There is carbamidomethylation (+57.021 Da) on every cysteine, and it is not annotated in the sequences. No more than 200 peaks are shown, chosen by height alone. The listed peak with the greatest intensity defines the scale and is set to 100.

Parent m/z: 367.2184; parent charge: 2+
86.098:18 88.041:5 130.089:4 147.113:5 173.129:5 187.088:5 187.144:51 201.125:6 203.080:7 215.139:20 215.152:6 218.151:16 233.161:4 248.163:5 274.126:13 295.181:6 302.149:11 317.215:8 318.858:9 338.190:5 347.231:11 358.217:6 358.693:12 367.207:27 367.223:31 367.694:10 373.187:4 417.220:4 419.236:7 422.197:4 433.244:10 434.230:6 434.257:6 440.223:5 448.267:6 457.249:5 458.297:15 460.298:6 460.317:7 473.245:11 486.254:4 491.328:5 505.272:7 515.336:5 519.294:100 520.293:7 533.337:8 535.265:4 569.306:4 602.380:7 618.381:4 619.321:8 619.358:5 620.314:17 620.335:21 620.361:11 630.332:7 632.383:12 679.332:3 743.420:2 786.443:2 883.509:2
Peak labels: 86.098 is L/I immonium, 130.089 is y1-17, 147.113 is y1, 187.144 is a2, 201.125 is y2-17, 215.139 is b2, 218.151 is y2, 317.215 is y3, 358.217 is parent-18^2+, 417.220 is b4, 448.267 is y4, 519.294 is y5, 520.293 is y5 isotope, 569.306 is b6-18, 632.383 is y6
Match: TLAMVAK [high]
Chemical formula: C32H60N8O9S; Calculated monoisotopic mass: 732.4204 Da; Precursor error: +2.5 ppm; Backbone bonds with an ion: 6 of 6; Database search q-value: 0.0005; Protein: Inositol 1,4,5-trisphosphate-gated calcium channel ITPR3 (ITPR3, Q14573); Residues: 1528-1534; Protein's organism: Homo sapiens; Observed mass: 732.422 Da

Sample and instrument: The biological source of the sample is Homo sapiens. The proteins underwent trypsin digestion. Acquisition was done on TripleTOF 5600.